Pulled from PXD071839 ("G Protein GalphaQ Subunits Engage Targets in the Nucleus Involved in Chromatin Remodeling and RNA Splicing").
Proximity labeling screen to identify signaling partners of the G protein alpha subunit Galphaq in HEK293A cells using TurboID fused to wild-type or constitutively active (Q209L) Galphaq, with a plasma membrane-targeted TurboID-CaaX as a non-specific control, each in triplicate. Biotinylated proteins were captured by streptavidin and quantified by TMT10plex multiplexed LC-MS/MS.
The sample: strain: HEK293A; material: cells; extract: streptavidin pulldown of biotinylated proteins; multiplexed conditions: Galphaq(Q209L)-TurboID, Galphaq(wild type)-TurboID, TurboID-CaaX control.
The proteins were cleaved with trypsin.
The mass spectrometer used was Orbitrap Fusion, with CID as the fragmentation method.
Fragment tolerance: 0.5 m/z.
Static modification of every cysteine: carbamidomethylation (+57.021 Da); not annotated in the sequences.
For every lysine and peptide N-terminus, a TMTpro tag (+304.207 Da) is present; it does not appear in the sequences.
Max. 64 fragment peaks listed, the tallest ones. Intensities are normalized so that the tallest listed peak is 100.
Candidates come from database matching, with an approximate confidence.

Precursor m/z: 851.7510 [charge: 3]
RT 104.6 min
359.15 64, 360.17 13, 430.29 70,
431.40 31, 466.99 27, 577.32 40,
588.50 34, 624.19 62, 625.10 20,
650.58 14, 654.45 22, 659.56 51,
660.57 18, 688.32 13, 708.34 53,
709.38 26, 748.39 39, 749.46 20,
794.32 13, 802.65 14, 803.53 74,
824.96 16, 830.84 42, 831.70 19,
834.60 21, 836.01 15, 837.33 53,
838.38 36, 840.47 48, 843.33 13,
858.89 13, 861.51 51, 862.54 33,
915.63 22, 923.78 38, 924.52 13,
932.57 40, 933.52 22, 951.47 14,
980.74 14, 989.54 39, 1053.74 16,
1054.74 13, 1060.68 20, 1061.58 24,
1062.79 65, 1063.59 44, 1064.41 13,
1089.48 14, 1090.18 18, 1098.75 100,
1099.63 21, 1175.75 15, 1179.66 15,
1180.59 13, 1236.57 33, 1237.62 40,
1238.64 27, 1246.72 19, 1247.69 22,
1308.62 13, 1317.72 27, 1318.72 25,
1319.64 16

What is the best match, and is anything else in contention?
1. TQDVLAQDAAGDNLEMM(ox)APSR	strong
2. TQDVLAQDAAGDNLEM(ox)MAPSR	very weak

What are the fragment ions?
y4 = 430.29, b17++ = 1062.79, y3 = 359.15, y7 = 837.33, y6 = 708.34, b5 = 861.51, b10++ = 659.56, b6 = 932.57, y5 = 577.32, b4 = 748.39, b15++ = 923.78, y7 isotope = 838.38, y11 = 1236.57, b5 isotope = 862.54, b10 = 1317.72, y6 isotope = 709.38, b10 isotope = 1318.72, b6 isotope = 933.52, y12++ = 654.45, b4 isotope = 749.46, b7 = 1060.68, b9 = 1246.72, b17-H2O++ = 1053.74, y10 = 1179.66, b8 = 1175.75, b10-H2O++ = 650.58, y10 isotope = 1180.59, b14++ = 858.89, y3 isotope = 360.17

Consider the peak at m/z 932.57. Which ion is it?
Assignment for m/z 932.57: b6, i.e. the first 6 residues (TQDVLA), charge 1+.

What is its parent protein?
Centrosomal protein of 131 kDa (CEP131, Q9UPN4), residues 428 to 448.

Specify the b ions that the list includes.
b4, b5, b6, b7, b8, b9, b10, b14, b15 and b17.

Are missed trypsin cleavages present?
No.